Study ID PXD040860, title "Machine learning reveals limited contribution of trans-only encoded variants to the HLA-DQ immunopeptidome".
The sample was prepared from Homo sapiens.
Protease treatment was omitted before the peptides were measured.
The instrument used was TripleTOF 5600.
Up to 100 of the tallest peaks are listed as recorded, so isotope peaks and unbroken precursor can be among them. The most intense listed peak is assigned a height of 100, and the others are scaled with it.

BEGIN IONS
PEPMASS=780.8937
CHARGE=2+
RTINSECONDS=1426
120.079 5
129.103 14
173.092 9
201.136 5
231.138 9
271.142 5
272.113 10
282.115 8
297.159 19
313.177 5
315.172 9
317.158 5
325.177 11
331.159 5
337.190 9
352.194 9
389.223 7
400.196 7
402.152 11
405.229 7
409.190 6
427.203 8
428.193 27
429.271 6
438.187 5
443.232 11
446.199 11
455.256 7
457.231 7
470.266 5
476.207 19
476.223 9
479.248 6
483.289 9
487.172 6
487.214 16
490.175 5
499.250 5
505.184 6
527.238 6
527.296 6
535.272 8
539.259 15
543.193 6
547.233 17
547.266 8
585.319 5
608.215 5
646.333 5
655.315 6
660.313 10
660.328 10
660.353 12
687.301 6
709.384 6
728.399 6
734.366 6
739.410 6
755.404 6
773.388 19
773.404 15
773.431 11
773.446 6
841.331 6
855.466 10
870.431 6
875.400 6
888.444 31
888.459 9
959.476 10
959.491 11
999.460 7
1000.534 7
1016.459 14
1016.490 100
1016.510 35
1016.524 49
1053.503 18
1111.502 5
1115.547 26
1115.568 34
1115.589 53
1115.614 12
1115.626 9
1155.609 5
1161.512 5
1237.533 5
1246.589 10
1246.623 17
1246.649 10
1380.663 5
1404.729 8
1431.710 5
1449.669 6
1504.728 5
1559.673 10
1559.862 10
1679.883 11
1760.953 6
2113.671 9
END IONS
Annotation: 1016.510 [y10], 1115.568 [y11], 888.444 [y8], 428.193 [b5-H2O], 476.207 [y4], 297.159 [b4-H2O], 547.233 [y5], 1246.623 [y12], 773.404 [y7], 129.103 [a2], 446.199 [b5], 402.152 [y3-NH3], 959.476 [y9], 660.328 [y6], 315.172 [b4], 1404.729 [y14], 999.460 [y10-NH3], 870.431 [y8-H2O], 655.315 [b8-H2O], 755.404 [y7-H2O]
ID: GVGTMVGADILAGRED
Assignment confidence: 0.99
Modifications: none
Molecular formula: C64H109N19O24S
Precursor neutral mass: 1559.773 Da